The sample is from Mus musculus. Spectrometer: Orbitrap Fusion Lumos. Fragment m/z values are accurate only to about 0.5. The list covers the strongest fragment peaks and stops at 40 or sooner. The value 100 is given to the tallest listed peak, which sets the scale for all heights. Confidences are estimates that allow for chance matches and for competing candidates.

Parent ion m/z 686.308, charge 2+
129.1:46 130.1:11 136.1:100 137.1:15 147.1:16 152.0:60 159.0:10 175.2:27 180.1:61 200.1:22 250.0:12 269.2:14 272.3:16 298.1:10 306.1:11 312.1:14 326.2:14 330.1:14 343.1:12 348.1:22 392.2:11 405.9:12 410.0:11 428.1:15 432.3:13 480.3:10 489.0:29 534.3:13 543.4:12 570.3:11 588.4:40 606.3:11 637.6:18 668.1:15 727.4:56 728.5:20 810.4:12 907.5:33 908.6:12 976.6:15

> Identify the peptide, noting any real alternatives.
  AKS(ph)PT(ph)PSLSPAR	95%

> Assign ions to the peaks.
175.2 y1 | 343.1 y3 | 543.4 y5 | 727.4 y7 | 200.1 b2 | 326.2 y3-NH3 | 810.4 y8-H3PO4 | 405.9 y8-H3PO4^2 | 907.5 y9-H3PO4 | 269.2 b3-H3PO4 | 637.6 parent-H3PO4^2 | 728.5 y7 M+1

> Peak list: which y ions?
y1, y3, y5 and y7.

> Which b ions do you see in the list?
b2.